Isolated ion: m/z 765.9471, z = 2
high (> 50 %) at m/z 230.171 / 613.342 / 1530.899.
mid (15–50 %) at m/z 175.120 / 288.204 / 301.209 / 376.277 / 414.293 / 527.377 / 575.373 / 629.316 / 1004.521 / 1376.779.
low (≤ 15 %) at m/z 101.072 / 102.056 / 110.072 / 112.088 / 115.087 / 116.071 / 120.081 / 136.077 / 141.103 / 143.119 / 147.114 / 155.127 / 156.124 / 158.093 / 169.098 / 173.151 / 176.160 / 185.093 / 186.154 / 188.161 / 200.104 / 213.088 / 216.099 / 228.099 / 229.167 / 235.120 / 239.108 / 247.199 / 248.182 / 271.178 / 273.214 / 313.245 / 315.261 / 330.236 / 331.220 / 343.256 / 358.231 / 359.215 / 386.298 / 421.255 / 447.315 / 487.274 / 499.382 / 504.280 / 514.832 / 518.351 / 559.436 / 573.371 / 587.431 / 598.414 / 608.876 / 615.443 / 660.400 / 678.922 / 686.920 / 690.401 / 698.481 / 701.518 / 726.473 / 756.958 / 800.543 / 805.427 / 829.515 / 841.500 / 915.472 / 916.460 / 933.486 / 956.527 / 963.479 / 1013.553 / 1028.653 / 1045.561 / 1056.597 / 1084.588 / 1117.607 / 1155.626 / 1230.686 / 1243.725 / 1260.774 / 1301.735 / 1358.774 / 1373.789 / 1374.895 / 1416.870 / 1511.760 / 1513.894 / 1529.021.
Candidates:
1. [+229.1629]-ALLAQDDGAAK[+229.1629] | 99%
Mods: a TMT 6/10/11-plex tag on the N-terminus and a TMT 6/10/11-plex tag on K11
Formula: C61[13C]8H117N15[15N]2O21
Matched intensity: 59%
Protein match: Chaperone protein ClpB (clpB1, Q0K9H5)
Protein positions: 37-47
Protein's organism: Cupriavidus necator
Neutral mass: 1529.880 Da
Stretches of unproven order: none
Annotated peaks:
376.277: y1
447.315: y2
518.351: y3
575.373: y4
690.401: y5
805.427: y6
933.486: y7
1004.521: y8
1117.607: y9
1230.686: y10
301.209: b1
414.293: b2
527.377: b3
598.414: b4
726.473: b5
841.500: b6
956.527: b7
1013.553: b8
1084.588: b9
1155.626: b10
915.472: y7-18
916.460: y7-17
273.214: a1
386.298: a2
499.382: a3
698.481: a5
1056.597: a9
1530.899: p
200.104: internal-GAA
101.072: immonium Q
230.171: tag ion

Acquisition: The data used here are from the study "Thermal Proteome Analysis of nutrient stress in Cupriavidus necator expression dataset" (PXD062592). The sample is from Cupriavidus necator H16. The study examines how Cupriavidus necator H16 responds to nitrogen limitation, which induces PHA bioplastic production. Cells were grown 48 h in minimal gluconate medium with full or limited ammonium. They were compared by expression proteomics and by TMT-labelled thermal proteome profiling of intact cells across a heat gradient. For digestion, trypsin was used. The mass spectrometer was Q Exactive. Fragments with a clear isotope pattern were recalculated as singly charged ions.